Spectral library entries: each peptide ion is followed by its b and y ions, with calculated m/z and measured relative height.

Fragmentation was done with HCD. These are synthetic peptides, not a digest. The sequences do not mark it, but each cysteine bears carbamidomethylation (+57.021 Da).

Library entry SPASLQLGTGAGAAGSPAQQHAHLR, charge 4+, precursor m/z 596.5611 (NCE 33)
175.1190	14	y1
185.0921	13	b2
256.1292	9	b3
288.2030	8	y2
317.1826	3	y5^2+
343.1612	5	b4
353.1932	6	y9^3+
381.2119	1	y6^2+
382.2039	5	y10^3+
401.2110	2	y11^3+
424.8900	2	y12^3+
425.2619	13	y3
445.2412	6	y7^2+
456.2453	7	b5
480.7597	8	y8^2+
496.2990	18	y4
510.2624	2	y16^3+
529.2861	100	y9^2+
572.8021	28	y10^2+
584.3038	23	b6
601.3129	86	y11^2+
633.3580	18	y5
636.8314	68	y12^2+
672.3500	20	y13^2+
697.3879	9	b7
700.8607	41	y14^2+
736.3793	9	y15^2+
754.4094	7	b8
761.4165	12	y6
764.8900	8	y16^2+
815.4139	2	y17^2+
843.9246	2	y18^2+
855.4570	4	b9
889.4751	6	y7
912.4785	11	b10
960.5122	6	y8
983.5156	2	b11
1040.5371	8	b12
1057.5649	14	y9
1201.6185	2	y11

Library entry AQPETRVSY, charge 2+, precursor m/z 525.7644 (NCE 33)
182.0812	3	y1
200.1030	23	b2
269.1132	2	y2
368.1816	1	y3
426.2165	48	y7^2+
524.2827	1	y4
625.3304	21	y5
683.3471	1	b6
754.3730	12	y6
782.4155	1	b7
851.4258	100	y7
869.4476	1	b8

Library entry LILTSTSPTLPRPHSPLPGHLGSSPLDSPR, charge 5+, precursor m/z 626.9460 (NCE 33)
175.1190	5	y1
227.1754	100	b2
272.1717	5	y2
340.2595	10	b3
342.6874	10	y6^2+
359.2037	51	y3
386.2034	2	y7^2+
441.3072	5	b4
474.2307	14	y4
478.2563	2	y14^3+
510.6072	3	y15^3+
514.7722	3	y10^2+
539.6179	2	y16^3+
583.3016	14	y11^2+
587.3148	7	y5
611.8124	3	y12^2+
660.3387	63	y13^2+
684.3675	28	y6
702.0397	25	y20^3+
716.8808	3	y14^2+
739.7344	7	y21^3+
765.4072	10	y15^2+
771.3995	10	y7
773.4170	13	y22^3+
805.7679	71	y23^3+
808.9232	5	y16^2+
834.7786	23	y24^3+
858.4316	13	y8
868.4611	17	y25^3+
897.4718	27	y26^3+
915.4531	65	y9
925.9790	3	y18^2+
931.1544	10	y27^3+
1028.5371	24	y10
1052.5559	8	y20^2+
1159.6218	1	y22^2+
1165.5961	4	y11
1208.1482	4	y23^2+
1222.6174	4	y12
1251.6642	2	y24^2+
1319.6703	9	y13

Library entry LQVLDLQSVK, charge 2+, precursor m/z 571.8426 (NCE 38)
147.1128	41	y1
242.1499	100	b2
246.1812	10	y2
333.2133	18	y3
341.2183	14	b3
461.2718	13	y4
574.3559	20	y5
689.3828	26	y6
802.4669	31	y7
901.5353	46	y8

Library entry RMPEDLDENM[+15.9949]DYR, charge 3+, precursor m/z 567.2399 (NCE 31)
175.1190	22	y1
257.6258	2	b4^2+
288.1489	18	b2
315.1392	4	b5^2+
338.1823	36	y2
357.6474	4	y5^2+
371.6812	1	b6^2+
429.1947	2	b7^2+
453.2092	15	y3
514.2442	17	b4
600.2446	11	y4
629.2712	100	b5
714.2875	18	y5
742.3552	18	b6
843.3301	8	y6
857.3822	20	b7
958.3571	10	y7
986.4247	6	b8
1100.4677	2	b9

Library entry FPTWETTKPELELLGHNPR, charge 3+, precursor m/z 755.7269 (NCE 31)
175.1190	21	y1
245.1284	30	b2
262.1404	7	y4^2+
272.1717	27	y2
290.6512	7	y5^2+
346.1761	22	b3
347.1932	8	y6^2+
386.2146	17	y3
403.7352	8	y7^2+
523.2736	21	y4
524.7985	3	y9^2+
532.2554	6	b4
580.2950	100	y5
589.3198	3	y10^2+
637.8462	29	y11^2+
661.2980	9	b5
693.3791	64	y6
701.8937	13	y12^2+
730.3588	8	b12^2+
752.4175	9	y13^2+
762.3457	5	b6
786.9009	6	b13^2+
802.9414	24	y14^2+
806.4631	35	y7
863.3934	3	b7
867.4626	30	y15^2+
935.5057	30	y8
960.5023	33	y16^2+
1011.0262	38	y17^2+
1048.5898	14	y9
1059.5526	7	y18^2+
1177.6324	6	y10
1274.6852	88	y11
1402.7802	3	y12

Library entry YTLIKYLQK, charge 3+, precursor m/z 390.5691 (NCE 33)
147.1128	66	y1
265.1183	16	b2
275.1714	39	y2
340.2105	13	y5^2+
378.2024	5	b3
388.2554	46	y3
396.7525	15	y6^2+
453.2946	13	y7^2+
503.8184	8	y8^2+
551.3188	97	y4
619.3813	12	b5
679.4138	100	y5
792.4978	49	y6

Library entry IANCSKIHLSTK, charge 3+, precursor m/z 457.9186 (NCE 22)
147.1128	2	y1
185.1284	16	b2
299.1714	2	b3
335.1925	3	y3
337.6682	2	b6^2+
448.2766	3	y4
462.7396	1	b8^2+
519.2817	1	b9^2+
537.2922	10	y9^2+
594.3137	83	y10^2+
613.3215	2	b11^2+
629.8323	100	y11^2+
674.3290	2	b6
698.4196	1	y6
913.5466	1	y8
924.4720	1	b8

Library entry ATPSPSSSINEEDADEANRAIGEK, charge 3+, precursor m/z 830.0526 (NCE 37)
147.1128	59	y1
173.0921	18	b2
276.1554	25	y2
333.1768	100	y3
446.2609	17	y4
454.2296	20	b5
494.2645	27	y9^2+
517.2980	17	y5
587.2966	37	y11^2+
709.3313	21	y13^2+
830.8741	25	y15^2+
858.4792	59	y8
887.4161	21	y16^2+
974.4481	44	y18^2+
987.5218	71	y9
1017.9642	45	y19^2+
1066.4906	53	y20^2+
1102.5487	35	y10
1173.5858	60	y11
1288.6128	56	y12
1417.6554	26	y13
1660.7408	29	y15

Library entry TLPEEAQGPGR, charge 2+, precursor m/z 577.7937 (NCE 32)
175.1190	2	y1
215.1390	8	b2
232.1404	1	y2
329.1932	2	y3
386.2146	9	y4
470.7278	100	y9^2+
514.2732	5	y5
527.2698	2	y10^2+
570.2770	1	b5
585.3104	7	y6
641.3141	1	b6
714.3529	15	y7
843.3955	8	y8
923.4469	1	b9
940.4483	28	y9